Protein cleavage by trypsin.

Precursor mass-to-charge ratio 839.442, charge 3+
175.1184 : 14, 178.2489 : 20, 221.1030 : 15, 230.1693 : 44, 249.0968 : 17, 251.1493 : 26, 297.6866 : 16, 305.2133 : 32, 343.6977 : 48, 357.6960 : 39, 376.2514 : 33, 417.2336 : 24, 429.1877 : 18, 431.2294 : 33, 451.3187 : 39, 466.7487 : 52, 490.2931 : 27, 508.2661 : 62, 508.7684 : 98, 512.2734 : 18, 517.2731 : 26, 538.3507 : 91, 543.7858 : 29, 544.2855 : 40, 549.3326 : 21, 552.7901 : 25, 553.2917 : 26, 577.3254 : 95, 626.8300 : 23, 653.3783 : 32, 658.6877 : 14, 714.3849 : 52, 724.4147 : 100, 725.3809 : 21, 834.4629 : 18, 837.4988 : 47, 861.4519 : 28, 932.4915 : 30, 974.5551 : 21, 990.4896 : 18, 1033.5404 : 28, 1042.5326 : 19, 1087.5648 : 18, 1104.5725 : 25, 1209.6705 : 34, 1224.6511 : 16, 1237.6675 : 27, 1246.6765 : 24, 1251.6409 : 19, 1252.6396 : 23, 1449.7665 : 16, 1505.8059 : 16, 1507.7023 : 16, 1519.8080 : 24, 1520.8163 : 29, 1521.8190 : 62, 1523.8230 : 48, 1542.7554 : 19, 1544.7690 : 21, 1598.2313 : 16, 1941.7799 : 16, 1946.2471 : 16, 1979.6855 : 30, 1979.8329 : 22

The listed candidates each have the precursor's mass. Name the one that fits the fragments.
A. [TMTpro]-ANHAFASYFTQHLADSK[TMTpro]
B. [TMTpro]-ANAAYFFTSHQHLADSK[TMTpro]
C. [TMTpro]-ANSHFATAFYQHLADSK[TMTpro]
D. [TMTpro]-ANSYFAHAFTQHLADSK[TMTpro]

The answer is C. Per candidate, the matched b and y ions number 10 for A, 12 for B, 21 for C and 11 for D.

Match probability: 99%
Annotation: {"251.1493": "internal-HL", "305.2133": "cleaved tag", "357.6960": "b4^2+", "376.2514": "b1", "429.1877": "internal-YQH", "431.2294": "b5^2+", "451.3187": "y1", "466.7487": "b6^2+", "490.2931": "b2", "508.2661": "b7-H2O^2+", "517.2731": "b7^2+", "538.3507": "y2", "543.7858": "b8-H2O^2+", "549.3326": "a3", "552.7901": "b8^2+", "553.2917": "b8^2+ M+1", "577.3254": "b3", "653.3783": "y3", "714.3849": "b4", "724.4147": "y4", "837.4988": "y5", "861.4519": "b5", "932.4915": "b6", "974.5551": "y6", "1033.5404": "b7", "1104.5725": "b8", "1251.6409": "b9", "1252.6396": "b9 M+1", "1542.7554": "b11"}